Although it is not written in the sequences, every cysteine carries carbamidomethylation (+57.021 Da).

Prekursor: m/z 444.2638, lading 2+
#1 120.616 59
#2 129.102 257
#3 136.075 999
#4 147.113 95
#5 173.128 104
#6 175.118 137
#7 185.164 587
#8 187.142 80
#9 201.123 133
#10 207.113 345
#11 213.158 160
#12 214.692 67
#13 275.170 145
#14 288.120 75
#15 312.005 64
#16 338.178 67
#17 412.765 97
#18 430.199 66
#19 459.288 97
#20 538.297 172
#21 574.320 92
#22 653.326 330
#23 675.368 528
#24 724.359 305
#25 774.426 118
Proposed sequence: LVTDAIQK 99%
Mods: none
Chemical formula: C39H70N10O13
Theoretical neutral mass: 886.5124 Da
Error: +0.7 ppm
Share of listed intensity explained: 42%
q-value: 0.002
Precursor neutral mass: 886.513 Da
Residues the ladder does not order: A5-I6
Marked peaks:
#1 120.616 59 none
#2 129.102 257 y1-H2O
#3 136.075 999 none
#4 147.113 95 y1
#5 173.128 104 none
#6 175.118 137 none
#7 185.164 587 a2
#8 187.142 80 none
#9 201.123 133 none
#10 207.113 345 none
#11 213.158 160 b2
#12 214.692 67 none
#13 275.170 145 y2
#14 288.120 75 internal TDA
#15 312.005 64 none
#16 338.178 67 none
#17 412.765 97 none
#18 430.199 66 none
#19 459.288 97 y4
#20 538.297 172 none
#21 574.320 92 y5
#22 653.326 330 none
#23 675.368 528 y6
#24 724.359 305 none
#25 774.426 118 y7

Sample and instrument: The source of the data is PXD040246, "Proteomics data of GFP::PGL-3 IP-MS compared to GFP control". Species: Caenorhabditis elegans. The sample: material: embryos; treatment: heat stress (26 °C); extract: GFP-Trap immunoprecipitation. The sample was digested using trypsin. Fragmentation by HCD; spectra measured on Orbitrap Exploris 480.